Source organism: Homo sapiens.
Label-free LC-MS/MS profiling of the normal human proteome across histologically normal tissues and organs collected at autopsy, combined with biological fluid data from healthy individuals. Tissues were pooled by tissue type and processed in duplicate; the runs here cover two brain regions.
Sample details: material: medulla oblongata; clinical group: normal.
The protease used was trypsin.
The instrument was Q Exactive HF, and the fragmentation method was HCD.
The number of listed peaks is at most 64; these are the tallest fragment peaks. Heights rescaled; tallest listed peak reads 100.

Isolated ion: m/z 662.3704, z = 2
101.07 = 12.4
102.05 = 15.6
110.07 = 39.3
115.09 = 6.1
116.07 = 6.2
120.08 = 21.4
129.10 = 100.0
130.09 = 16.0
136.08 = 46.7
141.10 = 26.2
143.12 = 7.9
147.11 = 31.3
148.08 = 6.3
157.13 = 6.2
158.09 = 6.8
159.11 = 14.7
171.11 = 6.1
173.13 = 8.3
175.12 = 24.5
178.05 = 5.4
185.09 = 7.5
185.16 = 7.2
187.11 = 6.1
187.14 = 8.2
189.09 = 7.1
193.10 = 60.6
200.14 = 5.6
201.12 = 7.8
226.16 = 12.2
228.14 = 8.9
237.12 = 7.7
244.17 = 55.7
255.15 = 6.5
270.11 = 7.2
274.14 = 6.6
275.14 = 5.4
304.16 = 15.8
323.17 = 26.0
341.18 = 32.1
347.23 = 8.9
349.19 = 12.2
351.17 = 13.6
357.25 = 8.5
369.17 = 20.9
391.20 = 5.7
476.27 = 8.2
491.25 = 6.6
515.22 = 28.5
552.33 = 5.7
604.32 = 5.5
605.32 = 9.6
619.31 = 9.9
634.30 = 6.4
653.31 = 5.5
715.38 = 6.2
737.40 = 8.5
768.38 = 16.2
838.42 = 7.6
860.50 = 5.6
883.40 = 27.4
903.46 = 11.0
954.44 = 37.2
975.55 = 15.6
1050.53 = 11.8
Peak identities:
129.10 → y1-H2O
193.10 → a1
244.17 → y2
136.08 → imm(Y)
147.11 → y1
130.09 → y1-NH3
975.55 → y8
101.07 → imm(Q)
226.16 → y2-H2O
349.19 → b2
357.25 → y3
491.25 → internal DVYL
552.33 → y9++
Likeliest peptide: (cam)-YKQDVYLLPK
Confidence: 85%
Modifications: carbamidomethylation on the N-terminus
Chemical formula: C63H98N14O17
Monoisotopic mass: 1322.7234 Da
Share of listed intensity explained: 38%
Cleavages seen: 5 of 9
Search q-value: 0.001